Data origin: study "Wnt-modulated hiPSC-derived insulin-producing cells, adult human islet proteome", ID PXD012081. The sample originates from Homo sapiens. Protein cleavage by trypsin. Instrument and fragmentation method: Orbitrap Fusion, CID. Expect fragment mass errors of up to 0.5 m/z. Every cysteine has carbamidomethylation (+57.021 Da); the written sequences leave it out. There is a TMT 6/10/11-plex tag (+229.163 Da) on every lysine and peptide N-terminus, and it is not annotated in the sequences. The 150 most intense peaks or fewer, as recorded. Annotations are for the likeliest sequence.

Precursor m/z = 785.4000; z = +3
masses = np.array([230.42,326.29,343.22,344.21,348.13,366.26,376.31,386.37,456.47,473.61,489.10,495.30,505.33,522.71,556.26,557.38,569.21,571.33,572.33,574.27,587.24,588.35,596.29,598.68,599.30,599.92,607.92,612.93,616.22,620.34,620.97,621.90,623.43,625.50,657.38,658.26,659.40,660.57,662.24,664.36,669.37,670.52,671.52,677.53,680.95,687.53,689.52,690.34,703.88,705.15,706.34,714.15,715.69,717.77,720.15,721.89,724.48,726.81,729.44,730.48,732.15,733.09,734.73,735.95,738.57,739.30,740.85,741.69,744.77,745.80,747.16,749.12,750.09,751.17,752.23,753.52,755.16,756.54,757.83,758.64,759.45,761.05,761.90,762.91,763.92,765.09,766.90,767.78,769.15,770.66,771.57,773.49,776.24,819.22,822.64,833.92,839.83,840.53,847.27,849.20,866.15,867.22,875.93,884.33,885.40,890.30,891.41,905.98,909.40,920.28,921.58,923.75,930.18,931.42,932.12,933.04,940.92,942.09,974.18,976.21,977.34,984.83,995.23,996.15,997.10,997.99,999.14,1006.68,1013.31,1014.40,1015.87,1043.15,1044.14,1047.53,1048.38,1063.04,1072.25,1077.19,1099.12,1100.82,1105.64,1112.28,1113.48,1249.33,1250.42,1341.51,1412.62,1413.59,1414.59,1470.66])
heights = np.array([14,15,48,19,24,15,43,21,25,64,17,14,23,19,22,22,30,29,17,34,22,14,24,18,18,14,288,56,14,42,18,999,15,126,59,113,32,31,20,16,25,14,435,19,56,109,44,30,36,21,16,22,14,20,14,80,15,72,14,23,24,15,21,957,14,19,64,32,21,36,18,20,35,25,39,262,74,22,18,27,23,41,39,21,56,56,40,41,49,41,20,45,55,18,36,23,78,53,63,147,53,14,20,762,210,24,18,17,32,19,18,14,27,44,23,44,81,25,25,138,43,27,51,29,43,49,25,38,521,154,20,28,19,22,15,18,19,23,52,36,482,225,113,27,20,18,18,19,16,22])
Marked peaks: 574.27 = b4, 621.90 = b9^2, 625.50 = y11^2, 658.26 = y6, 659.40 = y6 M+1, 671.52 = b10^2, 687.53 = b5, 735.95 = b11^2, 847.27 = b6, 849.20 = b13^2, 884.33 = y8, 885.40 = y8 M+1, 940.92 = b15-H2O^2, 976.21 = b7 or y17-H2O^2, 984.83 = y17^2, 1013.31 = y9, 1014.40 = y9 M+1, 1105.64 = b8, 1112.28 = y10, 1113.48 = y10 M+1, 1470.66 = b11
Peptide call: GVSTLCEEHVEPETTLPAR
Estimated confidence: 0.99
Other contenders: -
Modified residues: only the fixed ones; Theoretical neutral mass: 2353.1787 Da; Precursor error: -0.2 ppm; Matched intensity: 57%; Cleavages seen: 9 of 18; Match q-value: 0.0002; From protein: Lysine-rich nucleolar protein 1 (KNOP1, Q1ED39); Location: 73-91; Protein's organism: Homo sapiens